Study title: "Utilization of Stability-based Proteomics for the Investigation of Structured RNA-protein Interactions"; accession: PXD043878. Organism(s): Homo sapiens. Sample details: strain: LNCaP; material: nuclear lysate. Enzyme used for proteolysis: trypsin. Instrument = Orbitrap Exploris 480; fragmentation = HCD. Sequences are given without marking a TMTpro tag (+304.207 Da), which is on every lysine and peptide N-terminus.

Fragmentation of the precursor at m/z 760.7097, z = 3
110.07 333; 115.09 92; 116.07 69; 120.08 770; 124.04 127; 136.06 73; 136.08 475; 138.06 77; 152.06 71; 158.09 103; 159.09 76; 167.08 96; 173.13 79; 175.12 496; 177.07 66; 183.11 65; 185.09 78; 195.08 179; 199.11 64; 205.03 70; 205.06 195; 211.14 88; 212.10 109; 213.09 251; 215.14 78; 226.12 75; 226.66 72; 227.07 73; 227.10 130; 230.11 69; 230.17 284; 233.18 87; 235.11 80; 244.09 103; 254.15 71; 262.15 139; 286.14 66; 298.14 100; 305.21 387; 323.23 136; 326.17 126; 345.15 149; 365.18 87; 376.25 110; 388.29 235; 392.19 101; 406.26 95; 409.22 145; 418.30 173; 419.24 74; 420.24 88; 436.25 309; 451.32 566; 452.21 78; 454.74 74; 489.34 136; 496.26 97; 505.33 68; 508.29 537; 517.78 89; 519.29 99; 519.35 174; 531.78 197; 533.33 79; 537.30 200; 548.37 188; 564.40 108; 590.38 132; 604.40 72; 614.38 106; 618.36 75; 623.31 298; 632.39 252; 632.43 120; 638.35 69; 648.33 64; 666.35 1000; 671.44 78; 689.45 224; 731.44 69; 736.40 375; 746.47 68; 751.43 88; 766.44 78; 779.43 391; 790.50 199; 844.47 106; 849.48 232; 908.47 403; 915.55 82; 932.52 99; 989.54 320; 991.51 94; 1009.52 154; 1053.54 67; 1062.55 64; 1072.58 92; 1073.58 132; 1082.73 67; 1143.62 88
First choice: MTELETAM(+15.99)GM(+15.99)IIDVFSR
Probability: 99%
Chemical formula: C91[13C]7H163N21[15N]2O32S3
Calculated mass: 2279.1172 Da
Mass error: -4.4 ppm
Explained intensity: 43%
Bonds covered: 14 of 16
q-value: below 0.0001
Source protein: Protein S100-P (S100P, P25815)
Residues: 1-17
Organism: Homo sapiens
Observed mass: 2279.107 Da
Peak labels: 120.08: imm. F, 158.09: y1-NH3, 175.12: y1, 262.15: y2, 305.21: tag ion, 392.19: y3-NH3, 409.22: y3, 436.25: b1, 508.29: y4, 519.29: b2-H2O, 537.30: b2, 623.31: y5, 638.35: a3, 648.33: b3-H2O, 666.35: b3, 736.40: y6, 751.43: a4, 779.43: b4, 849.48: y7, 908.47: b5, 932.52: y8-CH4SO, 989.54: y9-CH4SO, 991.51: b6-H2O, 1009.52: b6, 1053.54: y9, 1062.55: b7-H2O